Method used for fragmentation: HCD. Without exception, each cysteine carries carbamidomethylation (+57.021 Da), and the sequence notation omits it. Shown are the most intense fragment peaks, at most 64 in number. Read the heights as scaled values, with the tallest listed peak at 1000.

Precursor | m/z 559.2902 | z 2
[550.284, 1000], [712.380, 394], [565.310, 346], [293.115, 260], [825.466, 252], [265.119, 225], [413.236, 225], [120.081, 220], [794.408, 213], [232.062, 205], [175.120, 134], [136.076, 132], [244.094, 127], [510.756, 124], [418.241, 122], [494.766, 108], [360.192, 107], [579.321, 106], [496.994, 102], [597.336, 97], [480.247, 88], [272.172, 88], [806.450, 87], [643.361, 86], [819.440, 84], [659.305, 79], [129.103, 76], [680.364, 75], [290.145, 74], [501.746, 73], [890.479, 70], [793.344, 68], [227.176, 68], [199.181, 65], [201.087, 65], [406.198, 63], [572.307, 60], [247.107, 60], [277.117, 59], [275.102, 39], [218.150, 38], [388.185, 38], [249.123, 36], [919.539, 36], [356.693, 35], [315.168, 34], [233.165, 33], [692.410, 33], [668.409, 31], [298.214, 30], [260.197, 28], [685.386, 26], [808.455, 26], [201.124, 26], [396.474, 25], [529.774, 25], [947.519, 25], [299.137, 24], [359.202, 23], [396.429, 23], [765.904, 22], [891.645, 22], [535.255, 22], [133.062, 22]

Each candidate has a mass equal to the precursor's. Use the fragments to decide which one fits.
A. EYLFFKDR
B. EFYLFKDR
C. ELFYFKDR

A = EYLFFKDR. The matched b and y ions number 11 for A, 6 for B and 5 for C.

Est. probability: 0.99
Assigned peaks: 550.284 is precursor-H2O++, 712.380 is y5, 565.310 is y4, 293.115 is b2, 825.466 is y6, 265.119 is a2, 413.236 is y6++, 120.081 is Imm-F, 175.120 is y1, 136.076 is Imm-Y, 418.241 is y3, 494.766 is y7++, 290.145 is y2, 406.198 is b3, 275.102 is b2-H2O, 388.185 is b3-H2O, 356.693 is y5++, 535.255 is b4-H2O